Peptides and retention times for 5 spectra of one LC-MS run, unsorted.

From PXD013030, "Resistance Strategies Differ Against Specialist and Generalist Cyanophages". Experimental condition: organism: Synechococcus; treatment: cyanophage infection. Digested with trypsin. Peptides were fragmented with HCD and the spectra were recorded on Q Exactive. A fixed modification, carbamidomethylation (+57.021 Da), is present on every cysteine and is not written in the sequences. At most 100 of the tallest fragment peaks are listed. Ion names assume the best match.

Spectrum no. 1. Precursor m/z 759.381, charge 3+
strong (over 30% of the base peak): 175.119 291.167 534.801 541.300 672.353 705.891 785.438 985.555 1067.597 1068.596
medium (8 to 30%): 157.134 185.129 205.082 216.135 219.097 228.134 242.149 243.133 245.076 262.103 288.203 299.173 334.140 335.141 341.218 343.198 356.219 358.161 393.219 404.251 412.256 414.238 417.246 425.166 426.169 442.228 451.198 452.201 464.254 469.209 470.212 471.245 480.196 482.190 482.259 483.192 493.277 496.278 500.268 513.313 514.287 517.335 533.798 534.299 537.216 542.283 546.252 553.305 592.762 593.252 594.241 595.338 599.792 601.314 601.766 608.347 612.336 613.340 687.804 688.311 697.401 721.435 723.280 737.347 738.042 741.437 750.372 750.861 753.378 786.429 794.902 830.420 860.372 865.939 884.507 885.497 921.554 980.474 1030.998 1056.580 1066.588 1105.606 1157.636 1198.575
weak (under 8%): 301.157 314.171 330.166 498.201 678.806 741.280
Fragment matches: 393.219 y3 +M[+15.9949]VK, 464.254 y4 +A, 601.314 y5 +H, 301.157 y5(2+), 672.353 y6 +A, 785.438 y7 +L, 884.507 y8 +V, 985.555 y9 +T, 493.277 y9(2+), 1056.580 y10 +A, 1157.636 y11 +T, 794.902 y16(2+), 830.420 y17(2+) +A, 865.939 y18(2+) +A, 980.474 y20(2+) +ND, 1030.998 y21(2+) +T, 216.135 b2 +SK, 546.252 b5 +TND, 860.372 b9, 608.347 y6-CH4SO, 721.435 y7-CH4SO, 921.554 y9-CH4SO, 299.173 b3-H2O, 601.766 b13-H2O(2+), 687.804 b15-H2O(2+), 688.311 b15-NH3(2+), 737.347 b16-H2O(2+), 738.042 precursor-CH4SO(3+), 753.378 precursor-H2O(3+)
Best hit: SKTNDAAGDGTTTATVLAHAM[+15.9949]VK (confidence 99%)
Eluted at 113.5 min

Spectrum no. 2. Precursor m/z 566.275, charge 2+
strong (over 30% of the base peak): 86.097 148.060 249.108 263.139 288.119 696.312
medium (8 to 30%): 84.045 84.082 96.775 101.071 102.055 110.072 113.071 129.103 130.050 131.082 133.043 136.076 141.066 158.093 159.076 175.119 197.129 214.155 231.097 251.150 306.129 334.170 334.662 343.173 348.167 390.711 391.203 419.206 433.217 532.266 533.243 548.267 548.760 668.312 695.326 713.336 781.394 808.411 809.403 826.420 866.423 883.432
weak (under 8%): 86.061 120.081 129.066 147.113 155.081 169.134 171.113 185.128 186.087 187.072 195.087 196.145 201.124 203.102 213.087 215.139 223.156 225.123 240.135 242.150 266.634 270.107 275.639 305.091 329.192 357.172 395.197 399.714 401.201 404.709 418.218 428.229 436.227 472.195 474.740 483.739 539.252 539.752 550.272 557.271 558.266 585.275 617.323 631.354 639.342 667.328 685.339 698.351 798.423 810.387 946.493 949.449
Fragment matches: 148.060 y1 +E, 249.108 y2 +T, 306.129 y3 +G, 696.312 y6 +NYI, 242.150 b2 +QL, 436.227 b4 +GH, 550.272 b5 +N, 275.639 b5(2+), 713.336 b6 +Y, 357.172 b6(2+), 826.420 b7 +I, 883.432 b8 +G, 130.050 y1-H2O, 231.097 y2-H2O, 288.119 y3-H2O, 401.201 y4-H2O, 225.123 b2-NH3, 418.218 b4-H2O, 532.266 b5-H2O, 533.243 b5-NH3, 266.634 b5-H2O(2+), 695.326 b6-H2O, 348.167 b6-H2O(2+), 808.411 b7-H2O, 404.709 b7-H2O(2+), 866.423 b8-NH3, 433.217 b8-H2O(2+), 483.739 b9-H2O(2+), 101.071 a1, 214.155 a2, 685.339 a6, 798.423 a7, 557.271 precursor-H2O(2+), 131.082 int. GT-CO, 141.066 int. GT-H2O, 159.076 int. GT, 171.113 int. LG, 195.087 int. GH, 472.195 int. GHNY, 84.045 imm. E-H2O, 86.097 imm. L/I, 102.055 imm. E, 110.072 imm. H, 136.076 imm. Y
Best hit: QLGHNYIGTE (confidence 99%)
Eluted at 97.9 min

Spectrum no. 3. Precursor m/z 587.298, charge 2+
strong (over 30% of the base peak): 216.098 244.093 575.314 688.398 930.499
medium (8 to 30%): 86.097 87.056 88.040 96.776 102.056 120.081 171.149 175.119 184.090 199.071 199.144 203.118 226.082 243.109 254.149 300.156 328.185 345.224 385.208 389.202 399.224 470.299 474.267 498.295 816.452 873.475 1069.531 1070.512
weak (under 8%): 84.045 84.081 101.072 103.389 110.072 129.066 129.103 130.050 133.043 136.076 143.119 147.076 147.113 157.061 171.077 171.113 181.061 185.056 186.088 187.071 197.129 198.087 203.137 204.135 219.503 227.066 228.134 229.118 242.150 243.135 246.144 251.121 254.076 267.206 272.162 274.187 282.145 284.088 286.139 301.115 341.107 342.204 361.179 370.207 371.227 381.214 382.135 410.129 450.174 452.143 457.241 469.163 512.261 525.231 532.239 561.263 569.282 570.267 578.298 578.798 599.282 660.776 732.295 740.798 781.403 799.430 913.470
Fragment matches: 175.119 y1 +R, 274.187 y2 +V, 345.224 y3 +A, 474.267 y4 +E, 575.314 y5 +T, 688.398 y6 +L, 816.452 y7 +Q, 873.475 y8 +G, 930.499 y9 +G, 244.093 b2 +NE, 301.115 b3 +G, 599.282 b6 +GQL, 457.241 y4-NH3, 799.430 y7-NH3, 913.470 y9-NH3, 226.082 b2-H2O, 227.066 b2-NH3, 284.088 b3-NH3, 341.107 b4-NH3, 469.163 b5-NH3, 87.056 a1, 216.098 a2, 143.119 int. AV-CO, 171.113 int. AV, 186.088 int. GQ, 187.071 int. EG, 242.150 int. QL, 243.109 int. GGQ, 282.145 int. EAV-H2O, 300.156 int. EAV, 84.045 imm. E-H2O, 86.097 imm. L/I, 101.072 imm. Q, 102.056 imm. E
Best hit: NEGGQLTEAVR (confidence 99%)
Eluted at 88.2 min

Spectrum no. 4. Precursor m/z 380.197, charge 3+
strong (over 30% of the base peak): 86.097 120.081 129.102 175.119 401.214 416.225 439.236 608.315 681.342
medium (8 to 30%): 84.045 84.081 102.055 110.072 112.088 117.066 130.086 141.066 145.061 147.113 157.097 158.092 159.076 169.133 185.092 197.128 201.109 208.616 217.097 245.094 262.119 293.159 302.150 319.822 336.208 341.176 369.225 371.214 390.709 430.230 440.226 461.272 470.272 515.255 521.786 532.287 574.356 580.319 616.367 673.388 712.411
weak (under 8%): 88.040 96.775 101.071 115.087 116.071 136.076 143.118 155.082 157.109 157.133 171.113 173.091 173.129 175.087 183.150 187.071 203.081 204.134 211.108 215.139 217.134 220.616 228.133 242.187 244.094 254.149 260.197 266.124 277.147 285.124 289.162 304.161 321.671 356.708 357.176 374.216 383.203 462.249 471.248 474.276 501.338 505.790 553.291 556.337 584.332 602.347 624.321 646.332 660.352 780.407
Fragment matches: 175.119 y1 +R, 416.225 y4 +PSG, 208.616 y4(2+), 277.147 y5(2+) +H, 624.321 y6 +A, 681.342 y7 +G, 341.176 y7(2+), 780.407 y8 +V, 390.709 y8(2+), 439.236 y9(2+) +P, 293.159 y9(3+), 262.119 b2 +FN, 157.109 y1-H2O, 158.092 y1-NH3, 302.150 y3-NH3, 430.230 y9-H2O(2+), 245.094 b2-NH3, 440.226 b4-H2O, 228.133 int. VGA, 254.149 int. PVG, 266.124 int. GAH, 462.249 int. PVGAH, 110.072 imm. H, 112.088 imm. R-NH3, 120.081 imm. F
Best hit: FNPVGAHPSGR (confidence 99%)
Eluted at 70.4 min

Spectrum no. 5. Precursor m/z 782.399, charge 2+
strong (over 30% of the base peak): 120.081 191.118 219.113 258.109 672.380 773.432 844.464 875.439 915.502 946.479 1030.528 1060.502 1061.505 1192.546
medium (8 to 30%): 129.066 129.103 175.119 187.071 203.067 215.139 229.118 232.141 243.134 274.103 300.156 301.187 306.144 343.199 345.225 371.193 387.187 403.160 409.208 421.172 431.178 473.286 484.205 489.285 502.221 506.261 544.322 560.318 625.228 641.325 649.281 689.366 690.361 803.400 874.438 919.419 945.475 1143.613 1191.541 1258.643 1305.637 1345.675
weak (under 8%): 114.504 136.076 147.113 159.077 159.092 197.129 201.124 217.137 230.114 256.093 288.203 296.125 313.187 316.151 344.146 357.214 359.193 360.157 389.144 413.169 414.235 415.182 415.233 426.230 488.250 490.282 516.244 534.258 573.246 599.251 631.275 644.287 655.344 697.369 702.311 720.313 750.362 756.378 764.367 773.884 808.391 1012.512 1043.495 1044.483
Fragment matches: 175.119 y1 +R, 232.141 y2 +G, 345.225 y3 +L, 473.286 y4 +Q, 544.322 y5 +A, 672.380 y6 +Q, 773.432 y7 +T, 844.464 y8 +A, 915.502 y9 +A, 1030.528 y10 +D, 1143.613 y11 +L, 1258.643 y12 +D, 1345.675 y13 +S, 219.113 b2 +FA, 306.144 b3 +S, 421.172 b4 +D, 534.258 b5 +L, 649.281 b6 +D, 1012.512 y10-H2O, 403.160 b4-H2O, 516.244 b5-H2O, 631.275 b6-H2O, 702.311 b7-H2O, 191.118 a2, 506.261 a5, 773.884 precursor-NH3(2+), 159.077 int. AS, 187.071 int. DA, 201.124 int. DL-CO, 203.067 int. SD, 229.118 int. DL, 230.114 int. TQ, 256.093 int. ASD-H2O, 258.109 int. DAA, 274.103 int. ASD, 300.156 int. LDA, 313.187 int. AQL, 316.151 int. SDL, 344.146 int. DLD, 371.193 int. LDAA, 387.187 int. ASDL, 415.182 int. DLDA, 431.178 int. SDLD, 120.081 imm. F
Best hit: FASDLDAATQAQLGR (confidence 90%)
Eluted at 138.6 min